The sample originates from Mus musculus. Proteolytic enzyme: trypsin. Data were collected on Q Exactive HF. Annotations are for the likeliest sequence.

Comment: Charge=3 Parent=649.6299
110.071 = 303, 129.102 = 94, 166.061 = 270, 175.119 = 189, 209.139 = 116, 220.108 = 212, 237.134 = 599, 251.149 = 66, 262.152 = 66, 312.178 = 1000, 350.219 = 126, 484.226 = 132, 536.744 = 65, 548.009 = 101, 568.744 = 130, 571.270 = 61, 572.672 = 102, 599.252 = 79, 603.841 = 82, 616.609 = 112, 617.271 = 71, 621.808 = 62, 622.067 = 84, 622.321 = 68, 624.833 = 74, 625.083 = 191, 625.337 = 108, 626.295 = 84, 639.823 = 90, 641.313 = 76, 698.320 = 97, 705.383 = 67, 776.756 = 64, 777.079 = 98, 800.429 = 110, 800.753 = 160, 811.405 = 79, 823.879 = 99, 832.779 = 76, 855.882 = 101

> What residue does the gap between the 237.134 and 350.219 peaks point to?
Spacing 113.085 -> leucine or isoleucine (L/I), residue mass 113.084.

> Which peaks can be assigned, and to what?
175.119 [y1], 312.178 [y2], 484.226 [y4], 599.252 [y5], 698.320 [y6], 811.405 [y7], 855.882 [y15 2+], 616.609 [y16 3+], 237.134 [b2], 350.219 [b3], 568.744 [b10 2+], 823.879 [y15-CH4SO 2+], 209.139 [a2], 251.149 [HL internal], 110.071 [imm H]

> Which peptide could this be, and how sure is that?
VHLENM[Oxidation]GSHDIVDGN[Deamidated]HR
Posterior probability: 98%